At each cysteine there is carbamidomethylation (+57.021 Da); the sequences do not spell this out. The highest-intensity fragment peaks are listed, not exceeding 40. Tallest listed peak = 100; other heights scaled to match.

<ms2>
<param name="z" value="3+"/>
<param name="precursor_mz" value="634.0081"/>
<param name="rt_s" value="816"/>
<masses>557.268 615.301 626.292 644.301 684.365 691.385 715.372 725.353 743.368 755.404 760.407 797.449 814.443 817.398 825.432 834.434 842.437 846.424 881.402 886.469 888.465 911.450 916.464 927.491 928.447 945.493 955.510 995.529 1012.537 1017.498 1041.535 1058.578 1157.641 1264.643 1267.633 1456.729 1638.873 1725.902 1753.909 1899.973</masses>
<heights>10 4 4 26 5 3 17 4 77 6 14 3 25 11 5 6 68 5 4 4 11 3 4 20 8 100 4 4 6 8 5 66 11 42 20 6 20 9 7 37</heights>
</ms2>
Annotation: 557.268 b5; 626.292 b6-H2O; 644.301 b6; 715.372 a7; 725.353 b7-H2O; 743.368 b7; 760.407 y6; 814.443 a8; 825.432 b15-NH3(2+); 842.437 b8; 888.465 y7; 927.491 y8-H2O; 945.493 y8; 955.510 b9; 1012.537 b10; 1058.578 y9; 1157.641 y10; 1456.729 b13; 1725.902 a16; 1753.909 b16
Peptide: VREGDSVVIGQCRPLSK, probability 99%
Mods: only the fixed ones
Calculated monoisotopic mass: 1898.9996 Da
Precursor error: +1.5 ppm
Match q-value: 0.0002
From protein: Small ribosomal subunit protein uS17 N-terminal domain-containing protein (CHLRE_12g514500v5, A8JHC3)
Protein positions: 117-133
Taxon: Chlamydomonas reinhardtii
Measured neutral mass: 1899.002 Da
Order not fixed by the main ion series: V1-D5, C12-R13, P14-S16

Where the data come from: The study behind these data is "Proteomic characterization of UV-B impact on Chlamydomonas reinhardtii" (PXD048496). Taxonomy: Chlamydomonas reinhardtii. Conditions of this sample: material: cells, membrane-enriched pellet; treatment: UV-B; time: 16 h; medium: High Salt Medium. The digesting enzyme was trypsin. MS/MS acquired on Q Exactive HF.